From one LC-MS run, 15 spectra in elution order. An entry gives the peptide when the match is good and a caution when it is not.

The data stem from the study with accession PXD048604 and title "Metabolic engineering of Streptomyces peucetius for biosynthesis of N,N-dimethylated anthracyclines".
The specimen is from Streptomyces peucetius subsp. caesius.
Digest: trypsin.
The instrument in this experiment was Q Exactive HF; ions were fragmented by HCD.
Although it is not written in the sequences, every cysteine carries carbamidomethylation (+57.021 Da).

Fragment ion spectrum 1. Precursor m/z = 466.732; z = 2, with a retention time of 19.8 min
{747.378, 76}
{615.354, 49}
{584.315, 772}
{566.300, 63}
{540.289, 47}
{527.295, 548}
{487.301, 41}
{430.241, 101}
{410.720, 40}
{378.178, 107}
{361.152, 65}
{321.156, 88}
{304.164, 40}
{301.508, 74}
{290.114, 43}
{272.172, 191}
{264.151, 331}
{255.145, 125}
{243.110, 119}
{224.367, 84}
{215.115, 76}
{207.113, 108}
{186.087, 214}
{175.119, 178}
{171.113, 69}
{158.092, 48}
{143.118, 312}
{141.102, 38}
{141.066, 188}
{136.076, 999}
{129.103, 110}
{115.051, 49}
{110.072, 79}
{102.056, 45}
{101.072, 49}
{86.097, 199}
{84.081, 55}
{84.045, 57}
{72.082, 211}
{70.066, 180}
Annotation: y1 +R = 175.119, y2 +P = 272.172, y4 +GT = 430.241, y5 +P = 527.295, y5^2+ = 264.151, y6 +G = 584.315, y7 +Y = 747.378, b2 +GG = 115.051, b3 +A = 186.087, y2-17 = 255.145, y6-18 = 566.300, a3 = 158.092, imm. P = 70.066, imm. Y = 136.076
Peptide matches: {"GGAYGPGTPR": 0.99}
Theoretical neutral mass: 931.4512 Da; Backbone bonds with an ion: 7 of 9; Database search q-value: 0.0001; Protein match: FMN dependent NADH:quinone oxidoreductase (azoR, A0ABY6IFV2)

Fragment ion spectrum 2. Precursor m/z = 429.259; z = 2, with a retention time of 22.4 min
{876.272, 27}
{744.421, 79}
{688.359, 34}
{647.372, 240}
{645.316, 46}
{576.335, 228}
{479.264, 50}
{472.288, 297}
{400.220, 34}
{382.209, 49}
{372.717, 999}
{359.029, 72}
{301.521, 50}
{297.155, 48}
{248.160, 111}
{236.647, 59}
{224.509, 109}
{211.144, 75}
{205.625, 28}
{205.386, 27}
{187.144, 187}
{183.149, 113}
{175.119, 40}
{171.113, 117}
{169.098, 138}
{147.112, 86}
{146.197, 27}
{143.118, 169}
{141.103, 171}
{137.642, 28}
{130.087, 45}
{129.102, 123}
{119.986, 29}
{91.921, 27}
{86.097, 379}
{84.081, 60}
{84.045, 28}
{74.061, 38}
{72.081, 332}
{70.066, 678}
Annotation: y1 +K = 147.112, y2 +T = 248.160, y6 = 576.335, y7 +A = 647.372, y8 +P = 744.421, y8^2+ = 372.717, b2 +LP = 211.144, y1-18 = 129.102, y1-17 = 130.087, a2 = 183.149, int. PA-28 = 141.103, int. PA = 169.098, int. PAGA = 297.155, imm. P = 70.066, imm. V = 72.081, imm. T = 74.061, imm. K-17 = 84.081, imm. L/I = 86.097
Peptide matches: {"LPAGATVTK": 0.99}
Theoretical neutral mass: 856.5018 Da; Backbone bonds with an ion: 5 of 8; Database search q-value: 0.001

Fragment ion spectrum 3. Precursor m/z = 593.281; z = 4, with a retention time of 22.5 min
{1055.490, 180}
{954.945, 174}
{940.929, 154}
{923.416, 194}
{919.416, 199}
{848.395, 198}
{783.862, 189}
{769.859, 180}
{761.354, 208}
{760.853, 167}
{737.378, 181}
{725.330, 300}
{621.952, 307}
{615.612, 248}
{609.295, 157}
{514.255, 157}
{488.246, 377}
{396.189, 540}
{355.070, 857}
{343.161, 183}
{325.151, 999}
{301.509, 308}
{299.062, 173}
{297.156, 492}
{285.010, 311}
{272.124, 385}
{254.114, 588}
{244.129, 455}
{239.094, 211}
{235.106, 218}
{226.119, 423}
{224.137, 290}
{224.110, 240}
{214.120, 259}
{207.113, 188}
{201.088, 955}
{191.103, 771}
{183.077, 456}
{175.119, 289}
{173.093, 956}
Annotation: y2 +TA = 191.103, b2 +EA = 201.088, b3 +A = 272.124, b4 +A = 343.161, b18^2+ = 940.929, b2-18 = 183.077, b3-18 = 254.114, b4-18 = 325.151, b5-18 = 396.189, a2 = 173.093, a3 = 244.129, int. AY-28 = 207.113, int. AAA = 214.120, int. AY = 235.106
Peptide matches: {"EAAAAYADKHQAAQHTESVEATA": 0.60}

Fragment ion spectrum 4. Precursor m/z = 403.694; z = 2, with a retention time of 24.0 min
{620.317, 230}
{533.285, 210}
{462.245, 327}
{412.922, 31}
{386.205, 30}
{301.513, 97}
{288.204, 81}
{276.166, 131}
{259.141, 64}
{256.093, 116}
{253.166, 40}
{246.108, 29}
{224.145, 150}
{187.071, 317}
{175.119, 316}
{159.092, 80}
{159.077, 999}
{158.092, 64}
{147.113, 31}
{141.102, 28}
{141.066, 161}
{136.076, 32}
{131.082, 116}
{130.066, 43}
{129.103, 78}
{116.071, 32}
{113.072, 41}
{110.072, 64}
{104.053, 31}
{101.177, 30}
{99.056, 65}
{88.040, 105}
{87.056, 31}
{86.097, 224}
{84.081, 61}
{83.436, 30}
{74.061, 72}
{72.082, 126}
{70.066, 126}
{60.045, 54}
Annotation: y1 +R = 175.119, y2 +T = 276.166, y3 +W = 462.245, y4 +A = 533.285, y5 +S = 620.317, b2 +DA = 187.071, y1-17 = 158.092, y2-17 = 259.141, b3-18 = 256.093, a1 = 88.040, a2 = 159.077, a3 = 246.108, imm. S = 60.045, imm. T = 74.061, imm. W = 159.092
Peptide matches: {"DASAWTR": 0.99}
Theoretical neutral mass: 805.3719 Da; Backbone bonds with an ion: 5 of 6; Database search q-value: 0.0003

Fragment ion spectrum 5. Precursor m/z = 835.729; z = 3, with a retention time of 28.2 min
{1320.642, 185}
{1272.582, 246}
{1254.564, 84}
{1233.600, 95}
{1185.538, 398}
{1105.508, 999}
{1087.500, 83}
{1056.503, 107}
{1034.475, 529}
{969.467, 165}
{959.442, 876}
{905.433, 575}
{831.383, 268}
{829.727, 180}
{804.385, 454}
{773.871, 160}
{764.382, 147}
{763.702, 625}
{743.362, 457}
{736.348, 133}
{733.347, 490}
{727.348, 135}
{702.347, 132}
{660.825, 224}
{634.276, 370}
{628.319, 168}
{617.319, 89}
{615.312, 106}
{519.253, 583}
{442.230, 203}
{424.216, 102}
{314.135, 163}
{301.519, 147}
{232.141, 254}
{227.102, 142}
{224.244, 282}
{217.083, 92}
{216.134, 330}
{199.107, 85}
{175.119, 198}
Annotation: y1 +R = 175.119, y2 +G = 232.141, y5 +SAE = 519.253, y6 +D = 634.276, y7 +V = 733.347, y8 +A = 804.385, y9 +T = 905.433, y10 +E = 1034.475, y11 +A = 1105.508, y12 +K = 1233.600, y13 +S = 1320.642, y13^2+ = 660.825, y15^2+ +PE = 773.871, y21^3+ = 763.702, b2 +TD = 217.083, b6 = 702.347, b7 +E = 831.383, b8 +Q = 959.442, b9 +P = 1056.503, b10 +E = 1185.538, b11 +S = 1272.582, b13^2+ +KA = 736.348, y11-18 = 1087.500, b11-18 = 1254.564, b13-18^2+ = 727.348, parent-18^3+ = 829.727, int. PE-28 = 199.107, int. SK = 216.134, int. PE = 227.102, int. PES = 314.135, int. PESK = 442.230
Peptide matches: {"TDVRTEEQPESKAETAVDSAEGR": 0.99}
Theoretical neutral mass: 2504.1627 Da; Backbone bonds with an ion: 16 of 22; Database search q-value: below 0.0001

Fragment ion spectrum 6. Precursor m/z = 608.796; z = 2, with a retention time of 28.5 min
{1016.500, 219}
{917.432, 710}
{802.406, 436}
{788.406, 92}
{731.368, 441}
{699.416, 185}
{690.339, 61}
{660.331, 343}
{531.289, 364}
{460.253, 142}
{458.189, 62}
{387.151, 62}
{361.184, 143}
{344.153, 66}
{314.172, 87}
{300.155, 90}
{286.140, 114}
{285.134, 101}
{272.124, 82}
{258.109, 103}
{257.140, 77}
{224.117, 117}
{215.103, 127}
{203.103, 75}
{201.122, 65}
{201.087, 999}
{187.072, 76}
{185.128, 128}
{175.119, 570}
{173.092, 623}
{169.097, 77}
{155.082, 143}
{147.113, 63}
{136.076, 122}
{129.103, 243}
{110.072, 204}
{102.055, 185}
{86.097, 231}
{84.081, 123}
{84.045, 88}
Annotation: y1 +R = 175.119, y3 +AD = 361.184, y4 +V = 460.253, y5 +A = 531.289, y6 +E = 660.331, y7 +A = 731.368, y8 +A = 802.406, y9 +D = 917.432, y10 +V = 1016.500, b2 +AE = 201.087, b3 +V = 300.155, y3-17 = 344.153, a2 = 173.092, int. DA = 187.072, int. VD = 215.103, int. DAA = 258.109, int. AAE = 272.124, int. VDA = 286.140, int. DAAE = 387.151, imm. E-18 = 84.045, imm. E = 102.055
Peptide matches: {"AEVDAAEAVADR": 0.99}
Theoretical neutral mass: 1215.5731 Da; Backbone bonds with an ion: 9 of 11; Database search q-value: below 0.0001

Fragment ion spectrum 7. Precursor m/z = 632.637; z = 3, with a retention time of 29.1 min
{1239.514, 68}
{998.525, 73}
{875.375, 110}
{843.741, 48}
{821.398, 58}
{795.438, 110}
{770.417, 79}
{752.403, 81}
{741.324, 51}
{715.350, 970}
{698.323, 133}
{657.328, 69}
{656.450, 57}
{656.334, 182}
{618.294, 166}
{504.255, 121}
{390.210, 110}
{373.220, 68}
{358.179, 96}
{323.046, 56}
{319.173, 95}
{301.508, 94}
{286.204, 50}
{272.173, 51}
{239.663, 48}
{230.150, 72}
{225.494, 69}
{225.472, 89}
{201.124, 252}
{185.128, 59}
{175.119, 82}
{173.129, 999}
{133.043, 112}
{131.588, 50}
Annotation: y1 +R = 175.119, y3 +SG = 319.173, y4 +A = 390.210, y5 +N = 504.255, y6 +N = 618.294, y7 +P = 715.350, y7^2+ = 358.179, y8 +C = 875.375, y13^2+ = 741.324, b2 +TV = 201.124, y7-17 = 698.323, a2 = 173.129, int. TK = 230.150, imm. C(cam) = 133.043
Peptide matches: {"TVLTKDESFCPNNASGR": 0.99}
Theoretical neutral mass: 1894.8843 Da; Backbone bonds with an ion: 9 of 16; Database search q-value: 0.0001

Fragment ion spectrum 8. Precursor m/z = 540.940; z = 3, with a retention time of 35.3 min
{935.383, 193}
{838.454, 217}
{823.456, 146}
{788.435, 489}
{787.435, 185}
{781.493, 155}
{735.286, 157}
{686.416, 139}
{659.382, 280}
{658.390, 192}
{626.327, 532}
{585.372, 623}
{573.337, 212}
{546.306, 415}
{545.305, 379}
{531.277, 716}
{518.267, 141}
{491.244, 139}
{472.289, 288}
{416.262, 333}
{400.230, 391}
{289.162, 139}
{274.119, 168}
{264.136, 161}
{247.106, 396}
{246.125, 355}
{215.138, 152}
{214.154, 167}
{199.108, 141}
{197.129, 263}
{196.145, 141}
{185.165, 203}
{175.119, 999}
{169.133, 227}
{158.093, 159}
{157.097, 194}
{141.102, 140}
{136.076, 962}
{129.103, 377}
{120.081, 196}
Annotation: y1 +R = 175.119, y4 +PSL = 472.289, y5 +T = 573.337, y6 +L = 686.416, b8 = 935.383, y1-17 = 158.093, imm. Y = 136.076
Peptide matches: {"NRDAEGYELTPSLR": 0.90}
Theoretical neutral mass: 1619.7903 Da; Backbone bonds with an ion: 4 of 13; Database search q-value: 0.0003

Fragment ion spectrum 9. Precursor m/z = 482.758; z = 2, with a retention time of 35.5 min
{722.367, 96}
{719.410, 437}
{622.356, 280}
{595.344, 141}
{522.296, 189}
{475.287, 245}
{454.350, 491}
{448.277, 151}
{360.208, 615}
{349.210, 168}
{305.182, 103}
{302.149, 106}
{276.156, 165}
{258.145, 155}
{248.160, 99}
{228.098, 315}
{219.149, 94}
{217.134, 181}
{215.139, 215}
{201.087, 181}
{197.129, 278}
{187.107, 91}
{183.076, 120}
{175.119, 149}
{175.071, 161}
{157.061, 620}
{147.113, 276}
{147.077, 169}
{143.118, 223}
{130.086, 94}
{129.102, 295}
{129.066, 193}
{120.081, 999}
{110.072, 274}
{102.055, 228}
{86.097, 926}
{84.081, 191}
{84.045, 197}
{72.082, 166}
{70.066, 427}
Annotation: y1 +K = 147.113, y3 +SA = 305.182, y5 +GL = 475.287, y6 +F = 622.356, y7 +P = 719.410, y7^2+ = 360.208, b2 +SS = 175.071, y1-18 = 129.102, y1-17 = 130.086, b2-18 = 157.061, b3-18 = 228.098, a2 = 147.077, int. GLS = 258.145, int. PFG = 302.149, imm. P = 70.066, imm. K-17 = 84.081, imm. L/I = 86.097, imm. F = 120.081
Peptide matches: {"SSAPFGLSAK": 0.99}
Theoretical neutral mass: 963.5025 Da; Backbone bonds with an ion: 6 of 9; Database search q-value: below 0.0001

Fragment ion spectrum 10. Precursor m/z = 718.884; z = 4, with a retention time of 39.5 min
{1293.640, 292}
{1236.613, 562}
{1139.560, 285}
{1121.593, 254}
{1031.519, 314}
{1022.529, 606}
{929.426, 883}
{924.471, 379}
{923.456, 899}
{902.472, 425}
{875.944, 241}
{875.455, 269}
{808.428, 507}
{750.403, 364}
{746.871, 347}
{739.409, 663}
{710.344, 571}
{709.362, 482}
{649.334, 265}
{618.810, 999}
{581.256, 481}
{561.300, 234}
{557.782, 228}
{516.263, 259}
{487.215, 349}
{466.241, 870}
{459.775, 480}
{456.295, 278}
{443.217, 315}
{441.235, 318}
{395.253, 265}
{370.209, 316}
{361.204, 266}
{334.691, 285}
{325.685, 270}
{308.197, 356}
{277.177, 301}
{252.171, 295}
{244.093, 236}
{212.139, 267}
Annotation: y4 = 466.241, y6 +KD = 709.362, y7 +V = 808.428, y8 +D = 923.456, y9 +V = 1022.529, y10 +V = 1121.593, y10^2+ = 561.300, y11 +D = 1236.613, y11^2+ = 618.810, y12 +G = 1293.640, y15^2+ +GAA = 746.871, int. AGD = 244.093
Peptide matches: {"(+42.01)-M(+15.99)KIILTHEVSGLGAAGDVVDVKDGYAR": 0.90}
Theoretical neutral mass: 2871.4800 Da; Backbone bonds with an ion: 9 of 26; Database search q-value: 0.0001; Protein match: Large ribosomal subunit protein bL9 (rplI, A0ABY6IBA9)

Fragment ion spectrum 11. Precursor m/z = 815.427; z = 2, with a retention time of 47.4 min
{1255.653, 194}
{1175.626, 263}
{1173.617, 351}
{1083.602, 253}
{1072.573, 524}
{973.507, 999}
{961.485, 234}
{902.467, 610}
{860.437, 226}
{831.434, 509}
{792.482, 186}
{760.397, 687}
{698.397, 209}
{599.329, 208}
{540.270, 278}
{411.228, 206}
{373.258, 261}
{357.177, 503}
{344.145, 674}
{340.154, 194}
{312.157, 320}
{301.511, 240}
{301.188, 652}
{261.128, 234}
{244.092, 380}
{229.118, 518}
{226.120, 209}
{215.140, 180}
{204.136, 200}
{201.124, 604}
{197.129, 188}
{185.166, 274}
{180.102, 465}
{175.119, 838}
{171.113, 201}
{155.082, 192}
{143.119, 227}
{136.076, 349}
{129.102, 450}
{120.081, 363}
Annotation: y1 +R = 175.119, y3 +VV = 373.258, y7 = 760.397, y8 +A = 831.434, y9 +A = 902.467, y10 +A = 973.507, y11 +V = 1072.573, y12 +T = 1173.617, b2 +DL = 229.118, b3 +D = 344.145, b5-18 = 540.270, a2 = 201.124, int. VA-28 = 143.119, int. VA = 171.113, int. LT-18 = 197.129, int. LT = 215.140
Peptide matches: {"DLDLTVAAAGNTDVVR": 0.99}
Theoretical neutral mass: 1628.8370 Da; Backbone bonds with an ion: 10 of 15; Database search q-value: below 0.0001; Protein match: Secreted protein (OGH68_14135, A0ABY6I689)

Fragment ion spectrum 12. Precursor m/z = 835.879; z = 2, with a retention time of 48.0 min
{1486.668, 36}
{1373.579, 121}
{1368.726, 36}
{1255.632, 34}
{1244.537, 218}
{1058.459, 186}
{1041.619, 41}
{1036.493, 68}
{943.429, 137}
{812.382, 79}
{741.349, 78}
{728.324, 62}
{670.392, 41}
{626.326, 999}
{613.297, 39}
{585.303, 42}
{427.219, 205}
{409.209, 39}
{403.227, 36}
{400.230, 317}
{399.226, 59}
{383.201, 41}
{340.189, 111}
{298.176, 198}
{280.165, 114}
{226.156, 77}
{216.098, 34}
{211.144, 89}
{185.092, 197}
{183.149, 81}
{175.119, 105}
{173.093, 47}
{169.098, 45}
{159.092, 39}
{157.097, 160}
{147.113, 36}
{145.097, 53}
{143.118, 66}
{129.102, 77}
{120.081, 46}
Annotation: y1 +R = 175.119, y4 +PAG = 400.230, y6 +PE = 626.326, y7 +D = 741.349, y8 +A = 812.382, y9 +M = 943.429, y10 +D = 1058.459, y11 +W = 1244.537, y12 +E = 1373.579, y13 +L = 1486.668, b2 +SP = 185.092, b3 +L = 298.176, b4 +E = 427.219, b5 +W = 613.297, b6 +D = 728.324, y4-17 = 383.201, b3-18 = 280.165, b4-18 = 409.209, a2 = 157.097, a4 = 399.226, a5 = 585.303, int. PA = 169.098, int. PL-28 = 183.149, int. PL = 211.144, int. PLE = 340.189, imm. W = 159.092
Peptide matches: {"SPLEWDMADPEPAGR": 0.99}
Theoretical neutral mass: 1669.7406 Da; Backbone bonds with an ion: 10 of 14; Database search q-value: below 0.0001

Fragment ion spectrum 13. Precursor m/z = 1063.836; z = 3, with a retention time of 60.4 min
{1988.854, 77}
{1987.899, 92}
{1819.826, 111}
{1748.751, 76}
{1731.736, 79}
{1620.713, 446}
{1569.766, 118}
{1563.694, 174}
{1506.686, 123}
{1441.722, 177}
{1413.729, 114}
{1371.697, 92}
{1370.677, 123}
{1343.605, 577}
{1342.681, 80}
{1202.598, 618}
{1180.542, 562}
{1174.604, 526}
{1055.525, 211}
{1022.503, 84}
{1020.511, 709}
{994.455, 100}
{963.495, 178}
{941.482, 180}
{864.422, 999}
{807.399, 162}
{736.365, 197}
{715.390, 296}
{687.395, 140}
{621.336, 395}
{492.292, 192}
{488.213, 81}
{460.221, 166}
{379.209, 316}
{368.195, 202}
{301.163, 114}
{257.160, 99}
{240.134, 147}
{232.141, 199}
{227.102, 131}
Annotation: y2 +GR = 232.141, y3 +F = 379.209, y4 +I = 492.292, y5 +E = 621.336, y6 +D = 736.365, y7 +A = 807.399, y8 +G = 864.422, y9 +V = 963.495, y10 +G = 1020.511, y11 +C = 1180.542, y12 +Y = 1343.605, y14 +GY = 1563.694, y15 +G = 1620.713, y19 = 1987.899, y19^2+ = 994.455, b3 +GSR = 301.163, b7 = 715.390, b9 +PE = 941.482, b11 +GG = 1055.525, b12 +F = 1202.598, b14 +PA = 1370.677, b15 +A = 1441.722, y16-17 = 1731.736, a7 = 687.395, a12 = 1174.604, a15 = 1413.729, int. PE = 227.102, int. PAA = 240.134, int. PAAQ = 368.195, int. PEGGF = 488.213
Peptide matches: {"GSRPLGFPEGGFPAAQGGYYCGVGADEIFGR": 0.99}
Theoretical neutral mass: 3188.4774 Da; Backbone bonds with an ion: 20 of 30; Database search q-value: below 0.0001; Protein match: Glutamine synthetase (OGH68_09730, A0ABY6I683)

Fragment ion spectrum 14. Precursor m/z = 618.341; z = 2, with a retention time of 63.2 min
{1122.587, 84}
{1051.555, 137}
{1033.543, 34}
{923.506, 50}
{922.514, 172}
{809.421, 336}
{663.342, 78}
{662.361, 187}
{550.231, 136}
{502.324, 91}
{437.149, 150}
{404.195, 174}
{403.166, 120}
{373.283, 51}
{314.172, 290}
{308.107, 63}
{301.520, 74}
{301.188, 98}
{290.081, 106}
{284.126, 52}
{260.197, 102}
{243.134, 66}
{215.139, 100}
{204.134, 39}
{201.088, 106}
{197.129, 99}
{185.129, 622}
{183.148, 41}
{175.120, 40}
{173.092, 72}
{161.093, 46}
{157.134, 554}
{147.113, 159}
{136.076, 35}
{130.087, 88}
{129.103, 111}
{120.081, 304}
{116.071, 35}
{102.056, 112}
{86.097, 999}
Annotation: y1 +K = 147.113, y2 +L = 260.197, y3 +I = 373.283, y4 +E = 502.324, y5 +C = 662.361, y6 +F = 809.421, y7 +L = 922.514, y8 +E = 1051.555, y9 +A = 1122.587, b2 +LA = 185.129, b3 +E = 314.172, y1-18 = 129.103, y1-17 = 130.087, y8-18 = 1033.543, a2 = 157.134, int. AE-28 = 173.092, int. AE = 201.088, int. EL-28 = 215.139, int. EL = 243.134, int. CE = 290.081, int. FC = 308.107, int. CEI = 403.166, int. FCE = 437.149, int. ELFC = 550.231, imm. L/I = 86.097, imm. E = 102.056, imm. F = 120.081
Peptide matches: {"LAELFCEILK": 0.99}
Theoretical neutral mass: 1234.6631 Da; Backbone bonds with an ion: 9 of 9; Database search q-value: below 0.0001; Protein match: Amino acid adenylation domain-containing protein (OGH68_30815, A0ABY6IFC3)

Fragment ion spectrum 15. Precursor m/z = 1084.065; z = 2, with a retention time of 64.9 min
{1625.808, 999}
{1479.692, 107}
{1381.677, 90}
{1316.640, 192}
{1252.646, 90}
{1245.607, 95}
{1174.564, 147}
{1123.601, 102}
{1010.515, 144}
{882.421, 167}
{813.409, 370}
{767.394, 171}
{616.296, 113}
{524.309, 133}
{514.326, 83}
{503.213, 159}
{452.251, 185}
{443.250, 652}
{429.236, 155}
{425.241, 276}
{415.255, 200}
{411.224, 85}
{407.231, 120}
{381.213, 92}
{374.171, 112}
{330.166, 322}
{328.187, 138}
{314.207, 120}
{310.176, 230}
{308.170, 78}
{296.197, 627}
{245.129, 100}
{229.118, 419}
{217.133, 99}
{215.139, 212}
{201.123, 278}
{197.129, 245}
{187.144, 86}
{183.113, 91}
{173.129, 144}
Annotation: y2 +YK = 310.176, y3 +A = 381.213, y4 +A = 452.251, y7 +SLD = 767.394, y8 +D = 882.421, y9 +K = 1010.515, y10 +L = 1123.601, y11 +E = 1252.646, y12 +E = 1381.677, y14 +PF = 1625.808, y14^2+ = 813.409, b2 +LT = 215.139, b3 +V = 314.207, b4 +E = 443.250, b2-18 = 197.129, b3-18 = 296.197, b4-18 = 425.241, b5-18 = 524.309, a2 = 187.144, a4 = 415.255, int. TV-28 = 173.129, int. TV-18 = 183.113, int. TV = 201.123, int. PF-28 = 217.133, int. VE = 229.118, int. PF = 245.129, int. VEV = 328.187, int. TVE = 330.166, int. PFE = 374.171, int. TVEV = 429.236, int. PFEE = 503.213, int. PFEEL = 616.296
Peptide matches: {"LTVEVPFEELKDSLDAAYK": 0.99}
Theoretical neutral mass: 2166.1096 Da; Backbone bonds with an ion: 13 of 18; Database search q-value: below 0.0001; Protein match: Trigger factor (tig, A0ABY6I559)